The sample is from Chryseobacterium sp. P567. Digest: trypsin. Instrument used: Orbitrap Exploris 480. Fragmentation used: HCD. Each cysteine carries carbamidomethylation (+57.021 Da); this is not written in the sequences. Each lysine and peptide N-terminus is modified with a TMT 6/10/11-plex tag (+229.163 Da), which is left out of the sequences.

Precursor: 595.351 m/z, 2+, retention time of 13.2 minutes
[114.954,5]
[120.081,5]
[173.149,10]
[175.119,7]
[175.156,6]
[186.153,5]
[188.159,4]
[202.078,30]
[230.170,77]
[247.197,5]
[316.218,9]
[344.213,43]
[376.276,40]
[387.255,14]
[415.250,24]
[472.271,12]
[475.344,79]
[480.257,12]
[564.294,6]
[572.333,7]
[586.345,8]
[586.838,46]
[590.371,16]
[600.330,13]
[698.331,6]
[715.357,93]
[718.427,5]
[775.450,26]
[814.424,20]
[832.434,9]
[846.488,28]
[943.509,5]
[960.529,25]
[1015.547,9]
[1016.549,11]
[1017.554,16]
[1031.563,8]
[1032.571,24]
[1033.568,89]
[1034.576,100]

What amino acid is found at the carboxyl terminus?
Lysine, i.e. K.

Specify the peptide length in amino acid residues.
Number of residues: 7.

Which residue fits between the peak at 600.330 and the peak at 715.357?
The interval measures 115.027 and matches aspartate (D), residue mass 115.027.

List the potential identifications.
NAGQDVK
Probability: 99%

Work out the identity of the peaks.
b5 = 715.357; y2 = 475.344; cleaved tag = 230.170; precursor-17^2+ = 586.838; b1 = 344.213; y1 = 376.276; y6 = 846.488; y5 = 775.450; b2 = 415.250; b6 = 814.424; y3 = 590.371; a2 = 387.255; b4 = 600.330; b3 = 472.271; a1 = 316.218; precursor-18^2+ = 586.345; a4 = 572.333; b5-17 = 698.331; y4 = 718.427

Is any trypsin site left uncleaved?
Zero.